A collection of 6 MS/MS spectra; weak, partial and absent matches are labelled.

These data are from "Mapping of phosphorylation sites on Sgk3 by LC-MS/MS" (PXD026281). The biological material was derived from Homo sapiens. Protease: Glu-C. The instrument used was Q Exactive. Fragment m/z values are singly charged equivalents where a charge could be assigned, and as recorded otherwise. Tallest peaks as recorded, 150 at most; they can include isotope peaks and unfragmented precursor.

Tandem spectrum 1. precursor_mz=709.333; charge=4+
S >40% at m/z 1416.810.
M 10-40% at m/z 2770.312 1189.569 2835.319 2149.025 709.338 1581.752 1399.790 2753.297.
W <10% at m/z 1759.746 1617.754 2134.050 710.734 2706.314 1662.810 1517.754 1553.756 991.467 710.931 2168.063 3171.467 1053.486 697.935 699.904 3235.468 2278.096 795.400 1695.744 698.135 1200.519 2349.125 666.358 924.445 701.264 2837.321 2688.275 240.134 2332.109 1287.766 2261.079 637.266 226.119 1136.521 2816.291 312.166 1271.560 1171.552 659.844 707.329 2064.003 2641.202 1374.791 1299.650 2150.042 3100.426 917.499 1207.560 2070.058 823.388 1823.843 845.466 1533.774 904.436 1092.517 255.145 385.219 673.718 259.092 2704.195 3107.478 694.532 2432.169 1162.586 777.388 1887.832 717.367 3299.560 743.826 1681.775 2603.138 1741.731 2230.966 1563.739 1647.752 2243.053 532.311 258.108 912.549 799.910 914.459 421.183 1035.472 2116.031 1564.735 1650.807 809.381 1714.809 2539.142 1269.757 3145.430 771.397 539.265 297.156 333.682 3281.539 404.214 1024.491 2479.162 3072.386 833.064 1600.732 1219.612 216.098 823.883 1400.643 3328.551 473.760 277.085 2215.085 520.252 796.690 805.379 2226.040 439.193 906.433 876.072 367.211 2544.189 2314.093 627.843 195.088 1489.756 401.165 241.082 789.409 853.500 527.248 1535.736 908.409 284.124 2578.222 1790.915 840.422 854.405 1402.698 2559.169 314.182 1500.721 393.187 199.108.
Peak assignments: 404.21 (y3 +KQE), 532.31 (y4 +K), 789.41 (y6 +EQ), 904.44 (y7 +D), 991.47 (y8 +S), 1092.52 (y9 +T), 1189.57 (y10 +P), 805.38 (y14²⁺), 717.37 (y18³⁺), 823.39 (b13²⁺), 2559.17 (b21), 258.11 (y2-H2O), 259.09 (y2-NH3), 771.40 (y6-H2O), 1171.55 (y10-H2O), 924.45 (y16-H2O²⁺), 195.09 (b3-H2O²⁺), 1207.56 (b9-H2O), 1581.75 (b13-CH4SO), 709.34 (parent⁴⁺), 823.88 (b13²⁺ M+1)
Candidate: KMM(ox)YDQRQKSM(diox)GLPTSDEQKKQE
Reliability: unlikely
Could also be: KM(ox)MYDQRQKSM(diox)GLPTSDEQKKQE (unlikely); KM(ox)M(diox)YDQRQKSMGLPTSDEQKKQE (unlikely)
Precursor neutral mass: 2833.303 Da

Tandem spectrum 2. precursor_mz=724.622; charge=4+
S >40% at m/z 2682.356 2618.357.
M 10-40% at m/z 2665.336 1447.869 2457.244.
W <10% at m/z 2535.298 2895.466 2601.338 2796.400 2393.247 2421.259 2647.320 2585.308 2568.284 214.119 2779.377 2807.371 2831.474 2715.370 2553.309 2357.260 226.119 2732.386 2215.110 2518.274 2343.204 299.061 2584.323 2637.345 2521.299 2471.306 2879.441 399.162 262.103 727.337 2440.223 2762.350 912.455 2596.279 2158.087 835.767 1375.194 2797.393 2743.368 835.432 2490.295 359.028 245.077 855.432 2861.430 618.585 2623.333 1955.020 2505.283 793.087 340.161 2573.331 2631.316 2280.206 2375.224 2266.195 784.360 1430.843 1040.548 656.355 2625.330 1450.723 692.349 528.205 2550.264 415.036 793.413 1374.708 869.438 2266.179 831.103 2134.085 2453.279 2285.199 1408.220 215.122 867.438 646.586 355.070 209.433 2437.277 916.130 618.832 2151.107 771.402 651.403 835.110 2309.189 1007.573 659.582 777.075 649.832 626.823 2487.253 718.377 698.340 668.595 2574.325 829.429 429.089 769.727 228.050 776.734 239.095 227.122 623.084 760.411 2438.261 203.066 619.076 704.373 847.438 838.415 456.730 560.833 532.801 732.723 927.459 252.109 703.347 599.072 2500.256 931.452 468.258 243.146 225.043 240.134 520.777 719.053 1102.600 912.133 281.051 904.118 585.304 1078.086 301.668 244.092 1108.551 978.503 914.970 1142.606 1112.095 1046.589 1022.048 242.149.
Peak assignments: 262.10 (y2 +NE), 399.16 (y3 +H), 528.21 (y4 +E), 727.34 (y6 +AK), 912.46 (y7 +K(cam)), 456.73 (y7²⁺), 1040.55 (y8 +K), 520.78 (y8²⁺), 2215.11 (y18), 2343.20 (y19 +K), 2457.24 (y20 +N), 2585.31 (y21 +Q), 2682.36 (y22 +P), 2796.40 (y23 +N), 214.12 (b2 +VN), 1374.71 (b23²⁺), 244.09 (y2-H2O), 245.08 (y2-NH3), 2151.11 (y18-CH4SO), 2393.25 (y20-CH4SO), 2440.22 (y20-NH3), 2521.30 (y21-CH4SO), 2568.28 (y21-NH3), 2618.36 (y22-CH4SO), 2665.34 (y22-NH3), 2732.39 (y23-CH4SO), 2779.38 (y23-NH3), 855.43 (b15-H2O²⁺), 2895.47 (parent), 226.12 (int PQ), 242.15 (int LQ), 243.15 (int NK), 252.11 (int HN), 340.16 (int NPQ), 468.26 (int PQNK), 215.12 (b2 M+1), 227.12 (int PQ M+1), 2797.39 (y23 M+1)
Candidate: VNPQNKAARLQISM(ox)C(cam)QKK(cam)AKEHNE
Reliability: unlikely
Precursor neutral mass: 2894.459 Da

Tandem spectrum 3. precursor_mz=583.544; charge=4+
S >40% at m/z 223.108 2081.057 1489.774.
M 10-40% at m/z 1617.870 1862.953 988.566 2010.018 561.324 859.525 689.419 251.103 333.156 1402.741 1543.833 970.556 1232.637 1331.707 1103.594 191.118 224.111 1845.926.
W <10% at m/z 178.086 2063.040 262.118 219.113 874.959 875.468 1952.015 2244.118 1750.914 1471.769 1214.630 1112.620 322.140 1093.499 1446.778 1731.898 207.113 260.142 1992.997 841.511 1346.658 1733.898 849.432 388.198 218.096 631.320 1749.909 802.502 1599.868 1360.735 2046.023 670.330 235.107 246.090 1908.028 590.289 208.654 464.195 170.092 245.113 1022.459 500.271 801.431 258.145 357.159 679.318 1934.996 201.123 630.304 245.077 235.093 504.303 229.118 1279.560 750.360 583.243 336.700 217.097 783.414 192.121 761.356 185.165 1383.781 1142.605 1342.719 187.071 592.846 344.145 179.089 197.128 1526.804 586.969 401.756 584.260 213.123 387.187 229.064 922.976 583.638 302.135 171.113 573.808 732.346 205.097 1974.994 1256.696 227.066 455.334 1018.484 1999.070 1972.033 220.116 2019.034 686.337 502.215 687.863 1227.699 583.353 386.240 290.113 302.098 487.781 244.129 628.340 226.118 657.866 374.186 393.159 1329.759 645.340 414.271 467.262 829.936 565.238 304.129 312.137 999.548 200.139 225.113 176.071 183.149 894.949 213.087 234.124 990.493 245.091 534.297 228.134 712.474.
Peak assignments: 235.09 (y2 +SE), 504.30 (y4 +K(me2)I), 561.32 (y5 +G), 689.42 (y6 +K), 802.50 (y7 +L), 401.76 (y7²⁺), 859.53 (y8 +G), 988.57 (y9 +E), 1103.59 (y10 +D), 1232.64 (y11 +E), 1331.71 (y12 +V), 1402.74 (y13 +A), 1489.77 (y14 +S), 1617.87 (y15 +K), 874.96 (y16²⁺ +M), 1862.95 (y17 +N), 2010.02 (y18 +F), 2081.06 (y19 +A), 2244.12 (y20 +Y), 251.10 (b2 +SY), 322.14 (b3 +A), 336.70 (y6-NH3²⁺), 841.51 (y8-H2O), 970.56 (y9-H2O), 1214.63 (y11-H2O), 1471.77 (y14-H2O), 1599.87 (y15-H2O), 1731.90 (y16-NH3), 1845.93 (y17-NH3), 922.98 (y17-H2O²⁺), 1993.00 (y18-NH3), 2063.04 (y19-H2O), 304.13 (b3-H2O), 565.24 (b5-H2O), 223.11 (a2), 171.11 (int AV), 187.07 (int EG), 191.12 (int AF-CO), 201.12 (int IS), 207.11 (int YA-CO), 218.10 (int NM-CO), 219.11 (int AF), 227.07 (int ED-H2O), 229.12 (int VE), 234.12 (int FN-CO), 235.11 (int YA), 245.08 (int ED), 246.09 (int NM), 258.15 (int SAV), 260.14 (int MK), 262.12 (int FN), 302.10 (int DEG), 333.16 (int AFN), 344.15 (int VED), 374.19 (int NMK), 386.24 (int KSAV), 387.19 (int SAVE), 393.16 (int FNM), 414.27 (int GK(me2)IS), 455.33 (int LKGK(me2)), 464.20 (int AFNM), 192.12 (int AF-CO M+1), 220.12 (int AF M+1), 224.11 (a2 M+1), 225.11 (a2 M+2), 875.47 (y16²⁺ M+1)
Candidate: SYAFNMKSAVEDEGLKGK(me2)ISE
Reliability: probable
Precursor neutral mass: 2330.147 Da

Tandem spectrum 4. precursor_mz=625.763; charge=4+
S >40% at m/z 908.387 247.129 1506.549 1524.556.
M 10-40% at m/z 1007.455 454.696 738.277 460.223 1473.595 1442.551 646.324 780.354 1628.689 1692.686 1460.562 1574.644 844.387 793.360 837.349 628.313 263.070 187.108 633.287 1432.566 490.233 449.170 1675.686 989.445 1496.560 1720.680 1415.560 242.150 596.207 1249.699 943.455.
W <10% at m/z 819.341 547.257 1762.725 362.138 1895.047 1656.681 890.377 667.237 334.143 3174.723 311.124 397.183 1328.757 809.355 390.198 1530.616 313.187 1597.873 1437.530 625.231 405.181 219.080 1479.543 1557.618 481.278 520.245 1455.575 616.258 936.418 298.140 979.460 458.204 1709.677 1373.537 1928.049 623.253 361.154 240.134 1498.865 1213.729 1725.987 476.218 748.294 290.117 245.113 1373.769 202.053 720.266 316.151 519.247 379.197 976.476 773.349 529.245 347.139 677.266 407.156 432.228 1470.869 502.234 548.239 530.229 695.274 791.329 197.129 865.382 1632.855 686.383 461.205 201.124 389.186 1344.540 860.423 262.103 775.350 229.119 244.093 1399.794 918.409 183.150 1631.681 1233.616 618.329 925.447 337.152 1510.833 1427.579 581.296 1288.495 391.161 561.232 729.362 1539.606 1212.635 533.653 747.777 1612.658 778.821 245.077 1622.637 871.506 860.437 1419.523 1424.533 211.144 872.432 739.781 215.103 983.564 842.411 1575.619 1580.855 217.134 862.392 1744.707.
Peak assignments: no assignments
Candidate: no reliable match
Precursor neutral mass: 2499.023 Da

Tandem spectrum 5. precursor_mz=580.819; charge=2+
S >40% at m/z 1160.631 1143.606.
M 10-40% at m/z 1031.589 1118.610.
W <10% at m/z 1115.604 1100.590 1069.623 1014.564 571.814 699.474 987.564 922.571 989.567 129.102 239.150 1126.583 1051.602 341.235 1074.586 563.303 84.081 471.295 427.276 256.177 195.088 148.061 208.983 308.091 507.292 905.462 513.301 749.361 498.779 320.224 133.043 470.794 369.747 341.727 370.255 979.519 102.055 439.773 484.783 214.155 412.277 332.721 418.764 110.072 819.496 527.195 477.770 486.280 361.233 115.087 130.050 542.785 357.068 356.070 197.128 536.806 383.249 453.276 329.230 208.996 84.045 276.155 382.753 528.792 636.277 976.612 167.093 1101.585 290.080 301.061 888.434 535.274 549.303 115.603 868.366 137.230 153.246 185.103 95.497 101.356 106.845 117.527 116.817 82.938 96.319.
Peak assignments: 148.06 (y1 +E), 308.09 (y2 +C(cam)), 636.28 (y5 +RTA), 749.36 (y6 +L), 905.46 (y7 +R), 256.18 (b2 +VR), 412.28 (b3 +R), 341.24 (b5²⁺ +LR), 427.28 (b7²⁺ +TA), 507.29 (b8²⁺ +C(cam)), 130.05 (y1-H2O), 290.08 (y2-H2O), 888.43 (y7-NH3), 239.15 (b2-NH3), 332.72 (b5-NH3²⁺), 382.75 (b6-H2O²⁺), 383.25 (b6-NH3²⁺), 418.76 (b7-NH3²⁺), 498.78 (b8-NH3²⁺), 571.81 (parent-H2O²⁺), 1160.63 (parent), 84.05 (imm(E-H2O)), 102.06 (imm(E)), 133.04 (imm(C(cam)))
Candidate: VRRLRTAC(cam)E
Reliability: possible
Precursor neutral mass: 1159.623 Da

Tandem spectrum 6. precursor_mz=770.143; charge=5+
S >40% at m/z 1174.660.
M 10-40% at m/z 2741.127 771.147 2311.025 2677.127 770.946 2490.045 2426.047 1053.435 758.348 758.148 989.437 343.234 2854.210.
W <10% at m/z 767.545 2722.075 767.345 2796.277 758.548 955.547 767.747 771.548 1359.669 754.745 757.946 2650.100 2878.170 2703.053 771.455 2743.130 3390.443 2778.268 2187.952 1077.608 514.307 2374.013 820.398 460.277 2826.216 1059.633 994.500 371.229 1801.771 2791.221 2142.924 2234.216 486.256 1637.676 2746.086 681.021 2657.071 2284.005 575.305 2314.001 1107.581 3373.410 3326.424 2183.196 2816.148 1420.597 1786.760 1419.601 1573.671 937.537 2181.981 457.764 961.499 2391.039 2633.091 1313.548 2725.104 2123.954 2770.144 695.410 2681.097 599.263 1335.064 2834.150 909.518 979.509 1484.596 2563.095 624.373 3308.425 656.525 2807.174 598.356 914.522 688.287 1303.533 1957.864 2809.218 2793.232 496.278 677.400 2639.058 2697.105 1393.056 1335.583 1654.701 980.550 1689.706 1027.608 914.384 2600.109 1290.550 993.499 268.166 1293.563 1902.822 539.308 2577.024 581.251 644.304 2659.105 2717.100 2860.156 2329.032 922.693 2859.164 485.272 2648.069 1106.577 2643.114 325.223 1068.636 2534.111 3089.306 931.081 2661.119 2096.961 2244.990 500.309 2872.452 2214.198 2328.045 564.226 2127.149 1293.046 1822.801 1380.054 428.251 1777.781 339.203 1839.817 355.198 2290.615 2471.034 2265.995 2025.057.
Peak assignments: 460.28 (y4), 993.50 (y9), 1106.58 (y10 +I), 644.30 (b6), 1053.44 (b9 +M(ox)FD), 1484.60 (b12 +C(cam)RD), 1654.70 (b14 +VA), 1801.77 (b15 +F), 1902.82 (b16 +T), 2187.95 (b19 +VGE), 2244.99 (b20 +G), 2374.01 (b21 +E), 1313.55 (b23²⁺ +DH), 2741.13 (b24 +D), 914.38 (b24³⁺), 2854.21 (b25 +I), 989.44 (b9-CH4SO), 1420.60 (b12-CH4SO), 1637.68 (b14-NH3), 2123.95 (b19-CH4SO), 2471.03 (b22-H2O), 2677.13 (b24-CH4SO), 2826.22 (a25)
Candidate: GRC(cam)GGRM(ox)FDC(cam)RDVAFTVGEGEDHDIPIGIDKALE with a calcium ion in place of two protons (+37.947 Da) (unlocalised)
Reliability: possible
Precursor neutral mass: 3845.679 Da